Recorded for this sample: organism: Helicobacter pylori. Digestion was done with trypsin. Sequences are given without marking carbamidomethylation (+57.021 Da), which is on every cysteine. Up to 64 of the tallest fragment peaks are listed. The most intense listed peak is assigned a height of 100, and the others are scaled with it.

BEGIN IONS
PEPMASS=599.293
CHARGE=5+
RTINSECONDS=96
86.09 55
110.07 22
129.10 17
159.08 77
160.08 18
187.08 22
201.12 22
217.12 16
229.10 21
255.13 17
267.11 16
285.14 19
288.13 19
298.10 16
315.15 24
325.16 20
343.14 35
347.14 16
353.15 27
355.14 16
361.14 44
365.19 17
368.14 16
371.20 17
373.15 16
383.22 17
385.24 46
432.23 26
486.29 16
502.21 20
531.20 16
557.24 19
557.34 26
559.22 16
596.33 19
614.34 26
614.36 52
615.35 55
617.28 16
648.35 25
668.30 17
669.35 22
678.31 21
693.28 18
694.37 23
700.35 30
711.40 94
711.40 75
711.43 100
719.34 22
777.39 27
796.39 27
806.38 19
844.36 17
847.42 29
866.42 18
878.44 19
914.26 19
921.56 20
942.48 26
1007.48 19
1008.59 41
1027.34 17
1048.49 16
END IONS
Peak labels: 711.43 -> y7 | 614.36 -> y6 | 1008.59 -> y10 | 343.14 -> b3-H2O | 557.34 -> y5 | 921.56 -> y9 | 557.24 -> b5-H2O | 844.36 -> b7-H2O
Candidates: {"CSIVDTWWQTETGGHIISPLPGATPIR": "uncertain, 60%", "anything else": "uncertain, 40%"}
Neutral mass: 2991.429 Da